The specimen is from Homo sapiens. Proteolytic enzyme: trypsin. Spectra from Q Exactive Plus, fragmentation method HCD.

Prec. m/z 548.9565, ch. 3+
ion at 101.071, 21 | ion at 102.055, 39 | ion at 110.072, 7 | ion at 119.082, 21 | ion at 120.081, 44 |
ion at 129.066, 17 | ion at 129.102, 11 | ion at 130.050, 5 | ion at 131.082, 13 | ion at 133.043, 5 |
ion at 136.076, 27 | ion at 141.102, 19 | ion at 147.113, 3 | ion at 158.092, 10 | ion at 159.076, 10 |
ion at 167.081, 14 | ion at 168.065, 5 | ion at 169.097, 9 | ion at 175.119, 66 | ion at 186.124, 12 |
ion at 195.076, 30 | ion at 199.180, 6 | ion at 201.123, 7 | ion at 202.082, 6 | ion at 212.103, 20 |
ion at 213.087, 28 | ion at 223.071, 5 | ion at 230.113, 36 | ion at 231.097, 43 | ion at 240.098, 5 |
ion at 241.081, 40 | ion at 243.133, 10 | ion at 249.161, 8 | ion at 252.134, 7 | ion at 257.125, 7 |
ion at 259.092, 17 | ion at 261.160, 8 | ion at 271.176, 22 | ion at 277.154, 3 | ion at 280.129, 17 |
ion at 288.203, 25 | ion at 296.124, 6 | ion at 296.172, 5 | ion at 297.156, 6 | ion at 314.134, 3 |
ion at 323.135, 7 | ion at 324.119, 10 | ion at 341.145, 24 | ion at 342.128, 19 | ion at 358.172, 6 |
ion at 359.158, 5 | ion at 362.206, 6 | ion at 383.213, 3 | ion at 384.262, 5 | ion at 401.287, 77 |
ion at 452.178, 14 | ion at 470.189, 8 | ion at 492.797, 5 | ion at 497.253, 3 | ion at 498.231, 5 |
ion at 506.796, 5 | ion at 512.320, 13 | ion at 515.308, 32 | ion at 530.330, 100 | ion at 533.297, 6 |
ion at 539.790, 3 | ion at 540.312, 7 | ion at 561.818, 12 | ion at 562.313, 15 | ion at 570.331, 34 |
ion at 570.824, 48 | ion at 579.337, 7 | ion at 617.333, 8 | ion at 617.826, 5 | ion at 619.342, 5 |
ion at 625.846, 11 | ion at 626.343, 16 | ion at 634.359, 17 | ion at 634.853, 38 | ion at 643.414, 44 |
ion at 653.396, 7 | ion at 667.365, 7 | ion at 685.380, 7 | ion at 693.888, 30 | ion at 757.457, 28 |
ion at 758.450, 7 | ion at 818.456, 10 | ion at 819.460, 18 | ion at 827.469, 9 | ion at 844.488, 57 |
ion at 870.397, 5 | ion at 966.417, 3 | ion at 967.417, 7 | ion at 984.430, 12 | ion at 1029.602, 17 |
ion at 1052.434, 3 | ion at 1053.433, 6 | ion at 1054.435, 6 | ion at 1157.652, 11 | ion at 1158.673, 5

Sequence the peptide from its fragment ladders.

In neutral form, the 3+ precursor at m/z 548.9565 has a mass of 1643.848 Da.

In the y series, reading runs from the C-terminus and begins at water plus a proton (19.018):
y1 175.119: +156.101 = R
y2 288.203: +113.084 = L/I
y3 401.287: +113.084 = L/I
y4 530.330: +129.043 = E
y5 643.414: +113.084 = L/I
y6 757.457: +114.043 = N
y7 844.488: +87.031 = S
y8 1029.602: +185.114 = K(+57.02)
y9 1157.652: +128.050 = Q
Whole peptide (MH+) minus the last y ion: 487.20 = a gap (residues unknown)

The steps fix {487.20}QK(+57.02)SNLELLR, where a mass stands for residues that they leave open. Mass does not tell L from I, so L stands for either.

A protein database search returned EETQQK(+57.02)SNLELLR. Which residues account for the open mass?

- EETQ: calculated 487.191, observed 487.20
The whole peptide comes to 1643.848 Da, against 1643.848 measured.

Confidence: 0.90
Annotated peaks: y(1) +R (175.12) | y(2) +L (288.20) | y(3) +L (401.29) | y(4) +E (530.33) | y(5) +L (643.41) | y(6) +N (757.46) | y(7) +S (844.49) | y(8) +K(+57.02) (1029.60) | y(8)++ (515.31) | y(9) +Q (1157.65) | y(9)++ (579.34) | y(11)++ +TQ (693.89) | b(2) +EE (259.09) | y(1)-NH3 (158.09) | y(2)-NH3 (271.18) | y(3)-NH3 (384.26) | y(4)-H2O (512.32) | y(7)-NH3 (827.47) | y(8)-NH3++ (506.80) | y(9)-H2O++ (570.33) | y(9)-NH3++ (570.82) | y(10)-H2O++ (634.36) | y(10)-NH3++ (634.85) | y(11)-NH3++ (685.38) | b(2)-H2O (241.08) | b(3)-H2O (342.13) | b(4)-H2O (470.19) | b(7)-H2O (870.40) | b(8)-H2O (984.43) | a(1) (102.06) | a(2) (231.10) | internal-SN (202.08) | internal-TQ-H2O (212.10) | internal-TQ (230.11) | internal-LE (243.13) | internal-QQ (257.13) | internal-ETQ-H2O (341.15) | internal-TQQ (358.17) | internal-ETQ (359.16) | imm Q (101.07)